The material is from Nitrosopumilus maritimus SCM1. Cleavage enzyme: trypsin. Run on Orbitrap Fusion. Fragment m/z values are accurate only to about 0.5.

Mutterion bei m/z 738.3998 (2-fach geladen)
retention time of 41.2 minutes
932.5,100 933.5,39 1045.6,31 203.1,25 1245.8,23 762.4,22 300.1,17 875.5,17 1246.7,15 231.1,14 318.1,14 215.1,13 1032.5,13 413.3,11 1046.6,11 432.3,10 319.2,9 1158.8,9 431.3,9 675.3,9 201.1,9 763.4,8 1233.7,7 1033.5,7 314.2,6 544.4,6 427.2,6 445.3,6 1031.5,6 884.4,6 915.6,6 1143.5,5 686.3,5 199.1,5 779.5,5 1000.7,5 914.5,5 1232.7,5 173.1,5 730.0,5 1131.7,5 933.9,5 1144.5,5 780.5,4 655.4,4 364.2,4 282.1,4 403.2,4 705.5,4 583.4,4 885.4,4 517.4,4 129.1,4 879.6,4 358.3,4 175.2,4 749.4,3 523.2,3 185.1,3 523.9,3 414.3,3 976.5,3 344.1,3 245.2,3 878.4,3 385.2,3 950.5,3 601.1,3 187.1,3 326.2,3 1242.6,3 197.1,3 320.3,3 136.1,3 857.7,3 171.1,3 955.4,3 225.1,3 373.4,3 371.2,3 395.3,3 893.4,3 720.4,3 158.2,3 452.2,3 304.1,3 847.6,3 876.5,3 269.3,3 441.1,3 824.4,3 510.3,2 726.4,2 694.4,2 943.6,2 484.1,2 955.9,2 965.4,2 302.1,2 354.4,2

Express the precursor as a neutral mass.
1474.785 Da, from (m/z − 1.00728) × 2.

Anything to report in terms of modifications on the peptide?
No modifications to list.

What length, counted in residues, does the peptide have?
14 amino acid residues.

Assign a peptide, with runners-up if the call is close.
MVSLLGLSNEIGSR
P(correct): 0.99

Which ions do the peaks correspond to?
175.2 y1 | 319.2 y3 | 432.3 y4 | 675.3 y6 | 762.4 y7 | 875.5 y8 | 932.5 y9 | 1045.6 y10 | 1158.8 y11 | 1245.8 y12 | 231.1 b2 | 318.1 b3 | 431.3 b4 | 544.4 b5 | 915.6 b9 | 158.2 y1-17 | 245.2 y2-17 | 914.5 y9-18 | 300.1 b3-18 | 413.3 b4-18 | 583.4 b6-18 | 203.1 a2 | 403.2 a4 | 763.4 y7 isotope | 876.5 y8 isotope | 933.5 y9 isotope | 1046.6 y10 isotope | 1246.7 y12 isotope

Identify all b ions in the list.
b2, b3, b4, b5 and b9.

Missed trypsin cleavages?
None present.